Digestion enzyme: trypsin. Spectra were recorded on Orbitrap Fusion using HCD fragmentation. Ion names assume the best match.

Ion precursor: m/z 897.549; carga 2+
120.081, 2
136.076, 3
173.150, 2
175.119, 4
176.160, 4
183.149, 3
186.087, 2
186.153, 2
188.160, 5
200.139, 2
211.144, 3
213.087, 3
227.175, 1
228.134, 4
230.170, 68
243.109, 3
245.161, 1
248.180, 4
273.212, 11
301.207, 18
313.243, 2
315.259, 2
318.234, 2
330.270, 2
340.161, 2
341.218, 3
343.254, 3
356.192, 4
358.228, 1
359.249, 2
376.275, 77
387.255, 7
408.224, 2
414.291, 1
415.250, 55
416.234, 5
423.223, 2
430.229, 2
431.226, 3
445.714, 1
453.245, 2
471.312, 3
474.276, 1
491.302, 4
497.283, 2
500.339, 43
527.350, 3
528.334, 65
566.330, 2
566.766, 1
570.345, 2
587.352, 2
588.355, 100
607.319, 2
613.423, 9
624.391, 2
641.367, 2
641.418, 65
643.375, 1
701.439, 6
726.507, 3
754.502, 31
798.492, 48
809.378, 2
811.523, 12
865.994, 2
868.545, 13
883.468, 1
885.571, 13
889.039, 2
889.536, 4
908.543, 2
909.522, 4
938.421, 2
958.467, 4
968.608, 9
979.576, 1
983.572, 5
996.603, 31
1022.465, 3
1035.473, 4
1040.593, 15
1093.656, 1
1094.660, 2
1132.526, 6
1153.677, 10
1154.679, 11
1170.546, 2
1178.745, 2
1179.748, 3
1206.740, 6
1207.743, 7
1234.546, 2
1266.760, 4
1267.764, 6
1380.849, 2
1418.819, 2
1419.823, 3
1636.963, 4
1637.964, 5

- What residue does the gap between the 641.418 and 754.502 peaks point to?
  The gap is 113.084, which matches leucine or isoleucine (L/I), residue mass 113.084.

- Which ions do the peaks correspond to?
  183.149 → internal PL-CO
186.087 → internal GQ
200.139 → internal NI-CO
211.144 → internal PL
213.087 → internal PD
227.175 → internal II
228.134 → internal NI
230.170 → cleaved tag
243.109 → internal GGQ
273.212 → a1
301.207 → b1
340.161 → internal GGQP
341.218 → internal NII
356.192 → internal LGGQ
359.249 → y1-NH3
376.275 → y1
387.255 → a2
415.250 → b2
423.223 → internal PLPD
474.276 → y2-NH3
491.302 → y2
500.339 → a3
528.334 → b3
570.345 → y3-H2O
588.355 → y3
613.423 → a4
624.391 → b4-NH3
641.418 → b4
701.439 → y4
726.507 → a5
754.502 → b5
798.492 → y5
811.523 → b6
868.545 → b7
889.039 → precursor-NH3++
889.536 → precursor-NH3++ M+1
908.543 → y6-H2O
909.522 → y6-NH3
968.608 → a8
979.576 → b8-NH3
983.572 → y7
996.603 → b8
1040.593 → y8
1093.656 → b9
1094.660 → b9 M+1
1153.677 → y9
1154.679 → y9 M+1
1178.745 → a10
1179.748 → a10 M+1
1206.740 → b10
1207.743 → b10 M+1
1266.760 → y10
1267.764 → y10 M+1
1418.819 → b12
1419.823 → b12 M+1

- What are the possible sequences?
  [TMT6plex]-ANIILGGQPLPDK[TMT6plex]
Chance of being right: 0.99

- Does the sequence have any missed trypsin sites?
  Zero.

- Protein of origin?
  Succinate-semialdehyde dehydrogenase (Ssadh, Q9VBP6), residues 374 to 386.